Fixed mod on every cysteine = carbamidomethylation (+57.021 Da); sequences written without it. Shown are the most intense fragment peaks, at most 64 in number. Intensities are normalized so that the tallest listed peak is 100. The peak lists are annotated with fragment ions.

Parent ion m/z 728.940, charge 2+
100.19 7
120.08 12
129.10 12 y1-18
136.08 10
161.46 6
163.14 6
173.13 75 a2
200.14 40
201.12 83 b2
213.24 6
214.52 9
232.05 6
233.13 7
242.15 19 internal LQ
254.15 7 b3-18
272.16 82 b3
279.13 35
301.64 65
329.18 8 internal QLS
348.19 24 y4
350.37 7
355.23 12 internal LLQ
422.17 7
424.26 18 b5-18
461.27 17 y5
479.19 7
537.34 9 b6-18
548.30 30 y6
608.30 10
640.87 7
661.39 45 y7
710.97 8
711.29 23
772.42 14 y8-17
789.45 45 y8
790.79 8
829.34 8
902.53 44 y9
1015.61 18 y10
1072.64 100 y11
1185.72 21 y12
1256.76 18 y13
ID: SIALGLLQLSLGSGK
P(correct): 0.99
Modified residues: none
Monoisotopic mass: 1455.8661 Da
Cleavages seen: 10 of 14
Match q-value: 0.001
From protein: MGC86518 protein (serpinf2.S, Q66IN0)
Position in protein: 359-373
Protein's organism: Xenopus laevis
Precursor neutral mass: 1455.865 Da
Termini: one end was not made by the enzyme
Residues the ladder does not order: S1-I2, G12-K15

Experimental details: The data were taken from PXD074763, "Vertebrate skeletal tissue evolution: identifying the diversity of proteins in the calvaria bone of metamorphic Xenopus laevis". The sample was prepared from Xenopus laevis. Sample details: material: calvaria bone (frontoparietal); time: stage NF60 (metamorphic tadpole). Enzyme used for proteolysis: trypsin. Mass spectrometer: Q Exactive HF-X. The peak lists were processed by MaxQuant, which moves fragments of known charge to their 1+ m/z.